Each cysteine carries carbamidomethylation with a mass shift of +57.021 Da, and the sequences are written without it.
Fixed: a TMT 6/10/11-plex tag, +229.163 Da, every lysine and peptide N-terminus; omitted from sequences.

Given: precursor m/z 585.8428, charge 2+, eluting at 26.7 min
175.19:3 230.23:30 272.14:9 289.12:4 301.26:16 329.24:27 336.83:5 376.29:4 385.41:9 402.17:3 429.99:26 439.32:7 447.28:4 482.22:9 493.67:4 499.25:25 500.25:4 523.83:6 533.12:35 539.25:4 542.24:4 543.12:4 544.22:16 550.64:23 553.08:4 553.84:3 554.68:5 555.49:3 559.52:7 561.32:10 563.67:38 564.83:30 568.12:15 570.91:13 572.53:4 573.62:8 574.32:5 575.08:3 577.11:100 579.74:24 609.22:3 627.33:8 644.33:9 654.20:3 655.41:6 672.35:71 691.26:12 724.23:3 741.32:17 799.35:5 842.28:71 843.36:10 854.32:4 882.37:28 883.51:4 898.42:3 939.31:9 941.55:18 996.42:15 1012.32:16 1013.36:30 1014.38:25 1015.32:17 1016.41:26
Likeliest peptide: VTNQPLGGR (confident, 99%)
Molecular formula: C47[13C]4H88N15[15N]O15; Monoisotopic mass: 1169.6720 Da; Precursor mass error: -0.8 ppm; Intensity explained: 51%; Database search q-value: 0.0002; Source protein: DNA-directed RNA polymerase I subunit RPA2 (Polr1b, P70700); Residues: 1021-1029; Organism: Mus musculus; Measured neutral mass: 1169.671 Da; Order taken from the database: P5-L6
Annotated peaks: 577.11 [prec-18^2]; 672.35 [b4]; 842.28 [y8]; 882.37 [b6]; 329.24 [b1]; 429.99 [b2]; 499.25 [y5]; 741.32 [y7]; 544.22 [b3]; 301.26 [a1]; 996.42 [b8]; 843.36 [y8 13C]; 482.22 [y5-17]; 644.33 [a4]; 939.31 [b7]; 627.33 [y6]; 655.41 [b4-17]; 289.12 [y3]; 500.25 [y5 13C]; 883.51 [b6 13C]; 724.23 [y7-17]; 609.22 [y6-18]; 175.19 [y1]; 654.20 [b4-18]

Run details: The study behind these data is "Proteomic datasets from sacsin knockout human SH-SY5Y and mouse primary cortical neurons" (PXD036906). organism=Mus musculus. The protease used was trypsin. The technique used to fragment the peptides was CID. Expect fragment mass errors of up to 0.5 m/z.